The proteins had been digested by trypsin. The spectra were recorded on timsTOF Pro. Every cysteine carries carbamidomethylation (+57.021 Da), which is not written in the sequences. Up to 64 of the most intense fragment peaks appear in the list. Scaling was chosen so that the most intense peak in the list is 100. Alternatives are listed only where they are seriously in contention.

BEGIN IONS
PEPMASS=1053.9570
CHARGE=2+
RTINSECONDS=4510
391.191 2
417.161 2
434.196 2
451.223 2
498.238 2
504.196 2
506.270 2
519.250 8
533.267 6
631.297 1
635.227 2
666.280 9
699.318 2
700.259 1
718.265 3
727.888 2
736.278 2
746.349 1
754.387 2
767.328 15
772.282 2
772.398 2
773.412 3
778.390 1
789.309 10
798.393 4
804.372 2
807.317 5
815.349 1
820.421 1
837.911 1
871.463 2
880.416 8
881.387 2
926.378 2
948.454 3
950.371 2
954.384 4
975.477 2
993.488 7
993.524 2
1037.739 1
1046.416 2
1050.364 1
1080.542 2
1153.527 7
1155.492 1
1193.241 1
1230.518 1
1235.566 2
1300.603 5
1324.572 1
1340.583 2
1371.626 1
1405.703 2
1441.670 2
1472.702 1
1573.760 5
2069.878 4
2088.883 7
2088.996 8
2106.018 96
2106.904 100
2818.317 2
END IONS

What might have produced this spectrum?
{"ETDASMTAFCLITM(+15.99)QESR": 0.99}

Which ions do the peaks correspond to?
m/z 391.191: y3
m/z 417.161: b4
m/z 504.196: b5
m/z 519.250: y4
m/z 635.227: b6
m/z 666.280: y5
m/z 718.265: b7-H2O
m/z 736.278: b7
m/z 767.328: y6
m/z 789.309: b8-H2O
m/z 807.317: b8
m/z 880.416: y7
m/z 881.387: y15++
m/z 954.384: b9
m/z 975.477: y8-H2O
m/z 993.488: y8
m/z 1153.527: y9
m/z 1300.603: y10
m/z 1340.583: b12
m/z 1371.626: y11
m/z 1472.702: y12
m/z 2106.904: parent

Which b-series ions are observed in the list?
b4, b5, b6, b7, b8, b9 and b12.

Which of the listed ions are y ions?
y3, y4, y5, y6, y7, y8, y9, y10, y11, y12 and y15.

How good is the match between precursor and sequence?
m/z (calc) = 1053.9607; error = -3.5 ppm.